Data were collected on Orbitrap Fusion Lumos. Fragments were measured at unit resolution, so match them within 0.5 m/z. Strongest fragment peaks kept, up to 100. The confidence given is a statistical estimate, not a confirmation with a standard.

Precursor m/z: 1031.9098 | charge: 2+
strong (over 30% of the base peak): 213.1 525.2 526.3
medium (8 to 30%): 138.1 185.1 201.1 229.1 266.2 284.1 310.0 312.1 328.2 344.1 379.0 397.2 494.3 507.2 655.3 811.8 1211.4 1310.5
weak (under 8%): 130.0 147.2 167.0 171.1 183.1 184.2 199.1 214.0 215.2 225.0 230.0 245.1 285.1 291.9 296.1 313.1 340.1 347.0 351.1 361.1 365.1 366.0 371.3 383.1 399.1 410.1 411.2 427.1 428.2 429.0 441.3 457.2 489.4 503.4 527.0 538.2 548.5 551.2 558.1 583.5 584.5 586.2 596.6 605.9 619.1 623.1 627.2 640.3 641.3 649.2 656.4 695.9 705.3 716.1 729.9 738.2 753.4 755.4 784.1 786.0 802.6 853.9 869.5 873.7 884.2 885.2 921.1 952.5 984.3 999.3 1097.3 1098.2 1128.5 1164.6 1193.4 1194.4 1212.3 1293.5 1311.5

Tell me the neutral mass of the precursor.
A neutral mass of 2061.805 Da follows from (m/z − 1.00728) × 2.

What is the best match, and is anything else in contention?
DLDPDVVT[+79.9663]EDEDDPGSHK
Confidence: 99%
Alternative assignments: none found

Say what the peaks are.
130.0: y1-NH3; 147.2: y1; 201.1: a2; 229.1: b2; 266.2: y2-H2O; 284.1: y2; 344.1: b3; 371.3: y3; 411.2: y4-NH3; 428.2: y4; 507.2: y5-H2O; 525.2: y5; 526.3: y5 M+1; 538.2: b5-H2O; 627.2: a6; 640.3: y6; 655.3: b6; 656.4: b6 M+1; 755.4: y7; 811.8: y14++ or y15-H3PO4++; 1128.5: y10; 1211.4: y11-H3PO4; 1212.3: y11-H3PO4 M+1; 1310.5: y12-H3PO4; 1311.5: y12-H3PO4 M+1

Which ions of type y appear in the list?
y1, y2, y3, y4, y5, y6, y7 and y10.

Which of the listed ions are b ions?
b2, b3 and b6.